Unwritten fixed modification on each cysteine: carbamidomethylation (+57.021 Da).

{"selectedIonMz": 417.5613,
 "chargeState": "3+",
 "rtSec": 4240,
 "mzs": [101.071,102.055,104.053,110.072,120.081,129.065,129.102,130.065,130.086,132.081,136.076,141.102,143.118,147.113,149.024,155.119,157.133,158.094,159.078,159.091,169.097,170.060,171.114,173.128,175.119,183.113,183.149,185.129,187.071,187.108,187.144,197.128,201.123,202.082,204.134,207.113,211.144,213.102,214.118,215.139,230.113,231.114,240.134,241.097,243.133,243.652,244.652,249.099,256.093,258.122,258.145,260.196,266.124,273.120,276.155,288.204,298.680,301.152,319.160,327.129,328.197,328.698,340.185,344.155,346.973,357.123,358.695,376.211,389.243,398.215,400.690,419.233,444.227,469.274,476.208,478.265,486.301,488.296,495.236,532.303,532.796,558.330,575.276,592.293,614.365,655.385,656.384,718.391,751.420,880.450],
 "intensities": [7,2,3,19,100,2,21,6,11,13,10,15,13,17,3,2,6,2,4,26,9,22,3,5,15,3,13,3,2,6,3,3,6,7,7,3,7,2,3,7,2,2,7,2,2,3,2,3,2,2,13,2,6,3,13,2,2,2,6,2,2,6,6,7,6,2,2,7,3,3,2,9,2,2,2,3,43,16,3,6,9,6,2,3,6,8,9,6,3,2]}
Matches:
* WALEHQPLTR (99%)
Mods: none; Mass error: +4.2 ppm; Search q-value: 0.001; Observed mass: 1249.662 Da
Peak labels:
101.071: imm Q
102.055: imm E
110.072: imm H
158.094: y1-NH3
159.091: imm W
175.119: y1
243.652: y4^2
258.122: b2
298.680: y5-H2O^2
319.160: b5^2
376.211: y6^2
469.274: y4-NH3
486.301: y4
532.796: y9^2
614.365: y5
751.420: y6
880.450: y7

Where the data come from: The sample was digested using trypsin. Mass spectrometer: Q Exactive HF. Fragmentation method: HCD.